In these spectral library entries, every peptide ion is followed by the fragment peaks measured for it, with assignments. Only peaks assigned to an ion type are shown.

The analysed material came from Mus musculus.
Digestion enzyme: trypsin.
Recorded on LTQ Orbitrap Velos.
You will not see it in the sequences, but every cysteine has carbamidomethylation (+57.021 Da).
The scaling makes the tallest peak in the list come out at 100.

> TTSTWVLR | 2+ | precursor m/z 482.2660
72.081=49 (immonium V)
74.061=28 (a1)
86.096=100 (immonium L/I)
158.093=10 (y1-NH3)
203.104=22 (b2)
271.176=12 (y2-NH3)
357.152=15 (STW-H2O internal)
375.169=9 (STW internal)
387.268=28 (y3)
573.349=27 (y4)
674.399=9 (y5)
761.429=28 (y6)
Confidence: high

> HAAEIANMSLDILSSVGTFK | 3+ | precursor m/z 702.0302
147.112=40 (y1)
173.128=37 (SL-CO internal)
181.105=18 (a2)
185.127=48 (IA internal)
201.124=50 (SL internal)
209.101=44 (b2)
229.115=19 (LD internal)
280.138=17 (b3)
294.178=40 (y2)
297.153=16 (b6++)
316.149=22 (SLD internal)
395.232=30 (y3)
409.182=61 (b4)
434.237=23 (y4-H2O)
452.254=62 (y4)
454.196=17 (b9-H2O++)
522.262=70 (b5)
551.312=19 (y5)
593.307=70 (b6)
638.344=39 (y6)
679.346=20 (a7)
689.341=22 (b7-H2O)
707.346=100 (b7)
725.381=98 (y7)
907.424=31 (b9-H2O)
908.400=29 (b9-NH3)
1153.529=48 (b11)
Confidence: high